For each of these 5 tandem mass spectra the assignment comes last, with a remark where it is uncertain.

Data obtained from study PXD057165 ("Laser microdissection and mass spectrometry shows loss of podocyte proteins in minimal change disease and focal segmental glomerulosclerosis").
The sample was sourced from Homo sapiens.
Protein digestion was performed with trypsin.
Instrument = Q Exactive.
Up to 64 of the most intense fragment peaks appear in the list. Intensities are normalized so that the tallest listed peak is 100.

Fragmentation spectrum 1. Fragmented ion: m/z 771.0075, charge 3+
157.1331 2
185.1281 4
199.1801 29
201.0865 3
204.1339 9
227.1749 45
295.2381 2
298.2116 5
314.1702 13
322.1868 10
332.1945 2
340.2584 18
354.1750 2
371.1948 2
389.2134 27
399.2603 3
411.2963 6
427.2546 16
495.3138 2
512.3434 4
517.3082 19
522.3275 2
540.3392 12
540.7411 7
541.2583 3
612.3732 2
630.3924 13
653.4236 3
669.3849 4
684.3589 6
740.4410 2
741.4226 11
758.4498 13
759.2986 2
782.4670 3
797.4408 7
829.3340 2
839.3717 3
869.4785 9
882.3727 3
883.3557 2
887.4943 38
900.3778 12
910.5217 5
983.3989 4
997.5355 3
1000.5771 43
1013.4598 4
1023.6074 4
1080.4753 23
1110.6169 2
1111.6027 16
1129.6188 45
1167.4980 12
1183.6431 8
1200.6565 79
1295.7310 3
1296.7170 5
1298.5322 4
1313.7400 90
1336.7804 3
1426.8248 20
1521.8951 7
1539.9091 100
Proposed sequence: TGAGDQGGGQALMSPGSC[Carbamidomethyl]LEDFR
Confidence in the match: good, 90%
Peak annotations: 322.19 is y2, 540.74 is y9++, 829.33 is b10, 839.37 is y6, 882.37 is b11-H2O, 883.36 is b11-NH3, 900.38 is b11, 1013.46 is b12, 1080.48 is y9, 1167.50 is y10, 1298.53 is y11

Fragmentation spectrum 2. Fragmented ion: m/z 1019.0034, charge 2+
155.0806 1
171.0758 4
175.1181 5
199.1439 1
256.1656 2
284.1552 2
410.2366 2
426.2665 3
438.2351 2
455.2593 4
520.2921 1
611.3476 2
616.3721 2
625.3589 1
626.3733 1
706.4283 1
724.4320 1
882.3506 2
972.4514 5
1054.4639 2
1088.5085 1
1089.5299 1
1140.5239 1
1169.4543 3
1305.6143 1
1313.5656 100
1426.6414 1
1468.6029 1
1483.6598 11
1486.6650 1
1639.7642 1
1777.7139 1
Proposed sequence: VVAQGVGIPEDSIFTM[Dioxidation]ADR
Confidence in the match: speculative, 35%
Peak annotations: 175.12 is y1, 199.14 is b2, 438.24 is b5-NH3, 455.26 is b5, 611.35 is b7, 706.43 is b8-H2O, 724.43 is b8, 972.45 is y8, 1313.57 is y11, 1426.64 is y12, 1483.66 is y13, 1639.76 is y15

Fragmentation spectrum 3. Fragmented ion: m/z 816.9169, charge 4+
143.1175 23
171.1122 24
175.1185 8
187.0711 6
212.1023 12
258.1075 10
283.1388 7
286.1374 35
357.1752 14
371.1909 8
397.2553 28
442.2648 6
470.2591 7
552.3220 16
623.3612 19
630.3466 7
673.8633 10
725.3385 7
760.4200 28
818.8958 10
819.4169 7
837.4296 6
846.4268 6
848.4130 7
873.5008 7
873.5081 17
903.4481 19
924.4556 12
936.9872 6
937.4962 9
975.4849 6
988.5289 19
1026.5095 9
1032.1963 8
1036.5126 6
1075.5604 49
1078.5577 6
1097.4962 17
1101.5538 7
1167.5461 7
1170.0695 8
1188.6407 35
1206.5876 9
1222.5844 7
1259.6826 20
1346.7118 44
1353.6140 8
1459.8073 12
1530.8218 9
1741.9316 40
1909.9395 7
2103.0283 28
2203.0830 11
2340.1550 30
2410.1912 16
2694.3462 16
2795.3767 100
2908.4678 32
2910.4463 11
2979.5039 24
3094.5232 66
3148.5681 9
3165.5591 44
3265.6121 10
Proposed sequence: VADALTNAVAHVDDMPN[Ammonia-loss]ALSALSDLHAH[Oxidation]KLR
Confidence in the match: speculative, 30%
Alternative assignments: VADALTNAVAHVDDMPN[Ammonia-loss]ALSALSDLH[Oxidation]AHKLR [speculative, 5%]
The site of the modification is ambiguous.
Peak annotations, taking the likeliest candidate: 143.12 is a2, 171.11 is b2, 175.12 is y1, 187.07 is internal AD, 258.11 is internal ADA, 286.14 is b3, 357.18 is b4, 371.19 is internal ADAL, 442.26 is a5, 470.26 is b5, 552.32 is y4-NH3, 623.36 is y5-NH3, 630.35 is y11-NH3++, 673.86 is y12-NH3++, 760.42 is y6-NH3, 873.51 is y7-NH3, 936.99 is y17++, 937.50 is y17++ isotope, 988.53 is y8-NH3, 1075.56 is y9-NH3, 1101.55 is y20++, 1170.07 is y21++, 1188.64 is y10-NH3, 1259.68 is y11-NH3, 1346.71 is y12-NH3, 1459.81 is y13-NH3, 1530.82 is y14-NH3, 1741.93 is y16, 2103.03 is y19, 2410.19 is y22, 2694.35 is y25, 2795.38 is y26, 2908.47 is y27, 2979.50 is y28, 3094.52 is y29, 3165.56 is y30

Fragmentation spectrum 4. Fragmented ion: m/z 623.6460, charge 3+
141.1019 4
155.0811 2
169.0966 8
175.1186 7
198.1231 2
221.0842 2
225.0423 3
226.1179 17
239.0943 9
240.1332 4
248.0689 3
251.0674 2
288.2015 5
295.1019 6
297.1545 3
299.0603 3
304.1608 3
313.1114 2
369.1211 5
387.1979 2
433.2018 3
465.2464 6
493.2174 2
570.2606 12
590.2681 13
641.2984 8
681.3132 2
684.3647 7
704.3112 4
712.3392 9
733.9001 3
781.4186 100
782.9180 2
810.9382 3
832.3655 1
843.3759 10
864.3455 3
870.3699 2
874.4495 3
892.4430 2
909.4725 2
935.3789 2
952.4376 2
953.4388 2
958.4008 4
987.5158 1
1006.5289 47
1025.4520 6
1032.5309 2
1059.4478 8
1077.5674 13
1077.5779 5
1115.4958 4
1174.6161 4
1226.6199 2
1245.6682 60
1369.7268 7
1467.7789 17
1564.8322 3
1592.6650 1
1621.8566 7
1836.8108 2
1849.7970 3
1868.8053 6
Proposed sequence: SC[Carbamidomethyl]GPPPQLSN[Deamidated]GEVKEIR
Confidence in the match: speculative, 30%
Peak annotations: 175.12 is y1, 248.07 is b2, 288.20 is y2, 782.92 is y14++, 1032.53 is y9, 1467.78 is y13, 1564.83 is y14, 1621.86 is y15

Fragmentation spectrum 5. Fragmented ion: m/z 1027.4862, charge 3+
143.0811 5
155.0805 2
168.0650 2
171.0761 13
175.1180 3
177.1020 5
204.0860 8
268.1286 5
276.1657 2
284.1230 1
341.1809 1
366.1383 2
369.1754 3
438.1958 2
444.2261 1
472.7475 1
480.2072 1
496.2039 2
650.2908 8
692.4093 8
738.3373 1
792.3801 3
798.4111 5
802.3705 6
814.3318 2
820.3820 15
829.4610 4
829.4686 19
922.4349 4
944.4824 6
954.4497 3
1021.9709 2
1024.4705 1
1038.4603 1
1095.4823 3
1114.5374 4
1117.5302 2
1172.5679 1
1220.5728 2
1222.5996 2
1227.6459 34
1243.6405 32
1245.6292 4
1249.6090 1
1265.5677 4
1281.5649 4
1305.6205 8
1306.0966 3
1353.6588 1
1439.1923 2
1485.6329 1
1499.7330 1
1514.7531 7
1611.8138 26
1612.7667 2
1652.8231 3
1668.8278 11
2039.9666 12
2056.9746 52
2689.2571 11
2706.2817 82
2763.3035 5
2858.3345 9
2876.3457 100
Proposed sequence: GFP[Oxidation]GP[Oxidation]PGPDGLP[Oxidation]GSMGPP[Oxidation]GTP[Oxidation]SVDHGFLVTR
Confidence in the match: speculative, 20%
Alternative assignments: GFP[Oxidation]GPP[Oxidation]GPDGLPGSM[Oxidation]GPP[Oxidation]GTP[Oxidation]SVDHGFLVTR [speculative, 15%]
The site of the modification is ambiguous.
Peak annotations, taking the likeliest candidate: 143.08 is internal P[Oxidation]G-CO, 155.08 is internal PG, 171.08 is internal P[Oxidation]G, 175.12 is y1, 177.10 is a2, 268.13 is internal GP[Oxidation]P, 276.17 is y2, 284.12 is internal P[Oxidation]GP[Oxidation], 341.18 is internal GLP[Oxidation]G, 369.18 is internal PP[Oxidation]GT, 438.20 is internal P[Oxidation]GP[Oxidation]PG, 472.75 is y8++, 480.21 is internal P[Oxidation]PGPD, 692.41 is y6, 829.47 is y7, 944.48 is y8, 1024.47 is b11, 1243.64 is y11, 1281.56 is b14, 1353.66 is y27++, 1514.75 is y14, 1611.81 is y15, 1668.83 is y16, 2039.97 is y20-NH3, 2056.97 is y20, 2689.26 is y27-NH3, 2706.28 is y27, 2763.30 is y28, 2858.33 is y29-H2O, 2876.35 is y29